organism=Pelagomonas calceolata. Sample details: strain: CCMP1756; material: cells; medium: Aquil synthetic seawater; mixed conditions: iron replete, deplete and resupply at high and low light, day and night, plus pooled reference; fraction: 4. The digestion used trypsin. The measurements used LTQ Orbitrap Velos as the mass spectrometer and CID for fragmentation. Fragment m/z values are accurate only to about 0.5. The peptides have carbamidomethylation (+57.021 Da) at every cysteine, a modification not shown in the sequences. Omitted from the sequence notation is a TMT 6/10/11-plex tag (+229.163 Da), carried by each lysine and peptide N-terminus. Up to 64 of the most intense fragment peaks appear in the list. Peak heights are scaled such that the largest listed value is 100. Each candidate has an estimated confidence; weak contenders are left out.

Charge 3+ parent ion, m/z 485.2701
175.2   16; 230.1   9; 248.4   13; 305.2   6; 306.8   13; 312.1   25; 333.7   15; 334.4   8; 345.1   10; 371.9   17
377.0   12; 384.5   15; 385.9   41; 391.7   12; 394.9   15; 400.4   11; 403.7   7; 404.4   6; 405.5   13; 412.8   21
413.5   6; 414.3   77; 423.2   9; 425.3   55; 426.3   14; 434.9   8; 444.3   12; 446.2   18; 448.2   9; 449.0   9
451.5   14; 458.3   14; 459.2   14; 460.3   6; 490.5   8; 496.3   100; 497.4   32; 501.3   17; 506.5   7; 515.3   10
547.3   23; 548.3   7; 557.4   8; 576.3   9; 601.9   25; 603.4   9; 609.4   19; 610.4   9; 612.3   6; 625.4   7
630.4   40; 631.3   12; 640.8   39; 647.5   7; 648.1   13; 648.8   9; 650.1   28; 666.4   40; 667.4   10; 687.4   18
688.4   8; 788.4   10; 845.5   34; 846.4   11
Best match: DVGEGTGLALHR (prob. 0.99)
Share of listed intensity explained: 65%
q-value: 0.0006
From protein: Calmodulin (PECAL_4P27440, A0A8J2SQT3)
Assignments: {"496.3": "y4", "414.3": "b7-H2O++", "425.3": "y3", "385.9": "b6-H2O++", "630.4": "b4", "666.4": "y6", "640.8": "b11++", "845.5": "b7", "497.4": "y4 iso1", "312.1": "y2", "412.8": "y8++", "609.4": "y5", "687.4": "b5", "501.3": "b3", "175.2": "y1", "394.9": "b6++", "384.5": "y7++", "333.7": "y6++", "631.3": "b4 iso1", "444.3": "b2", "846.4": "b7 iso1", "515.3": "b9++", "788.4": "b6", "667.4": "y6 iso1", "345.1": "b1", "610.4": "y5 iso1", "423.2": "b7++", "688.4": "b5 iso1", "403.7": "y8-H2O++", "305.2": "y5++"}